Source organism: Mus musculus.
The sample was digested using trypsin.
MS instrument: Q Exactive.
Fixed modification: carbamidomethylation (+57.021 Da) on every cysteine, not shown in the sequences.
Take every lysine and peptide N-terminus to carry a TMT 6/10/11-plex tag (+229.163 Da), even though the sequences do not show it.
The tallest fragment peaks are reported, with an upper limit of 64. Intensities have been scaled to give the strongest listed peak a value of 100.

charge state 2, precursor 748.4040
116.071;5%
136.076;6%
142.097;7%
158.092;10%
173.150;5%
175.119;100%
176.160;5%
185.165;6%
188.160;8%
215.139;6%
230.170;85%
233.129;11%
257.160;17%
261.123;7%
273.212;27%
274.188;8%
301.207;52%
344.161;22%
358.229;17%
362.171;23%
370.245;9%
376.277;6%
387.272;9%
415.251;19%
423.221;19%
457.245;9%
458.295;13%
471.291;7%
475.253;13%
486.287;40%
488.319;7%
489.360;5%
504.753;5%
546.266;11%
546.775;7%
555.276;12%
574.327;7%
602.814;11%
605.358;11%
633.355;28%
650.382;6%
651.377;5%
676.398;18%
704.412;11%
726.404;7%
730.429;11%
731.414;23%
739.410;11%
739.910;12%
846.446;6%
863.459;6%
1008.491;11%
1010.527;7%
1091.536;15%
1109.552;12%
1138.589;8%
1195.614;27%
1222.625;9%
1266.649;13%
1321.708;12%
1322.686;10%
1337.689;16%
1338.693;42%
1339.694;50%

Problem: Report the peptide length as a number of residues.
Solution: Number of residues: 12.

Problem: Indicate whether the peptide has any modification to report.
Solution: None to report.

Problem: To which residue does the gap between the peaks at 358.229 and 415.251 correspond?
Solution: The gap amounts to 57.022; the matching residue is glycine (G) at residue mass 57.021.

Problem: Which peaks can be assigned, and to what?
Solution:
- imm(Y), 136.076
- y1-17, 158.092
- y1, 175.119
- internal-TL, 215.139
- tag ion, 230.170
- internal-PY-28, 233.129
- y2-17, 257.160
- internal-PY, 261.123
- a1, 273.212
- y2, 274.188
- b1, 301.207
- internal-PYT-18, 344.161
- b2, 358.229
- internal-PYT, 362.171
- y3-17, 370.245
- y3, 387.272
- b3, 415.251
- a4, 458.295
- y4-17, 471.291
- internal-PYTL, 475.253
- b4, 486.287
- y4, 488.319
- internal-PYTLV, 574.327
- a5, 605.358
- b5, 633.355
- y5, 651.377
- y6-18, 730.429
- y6-17, 731.414
- precursor-18^2, 739.410
- precursor-18^2+i, 739.910
- y7-17, 846.446
- y7, 863.459
- b8, 1008.491
- y8, 1010.527
- b9-18, 1091.536
- b9, 1109.552
- y10, 1138.589
- y11, 1195.614
- b10, 1222.625
- b11, 1321.708

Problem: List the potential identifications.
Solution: AGGAFDPYTLVR (0.99)

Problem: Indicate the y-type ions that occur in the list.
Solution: y1, y2, y3, y4, y5, y7, y8, y10 and y11.

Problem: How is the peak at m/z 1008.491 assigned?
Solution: m/z 1008.491 is due to b8, that is, the first 8 residues (AGGAFDPY), charge 1+.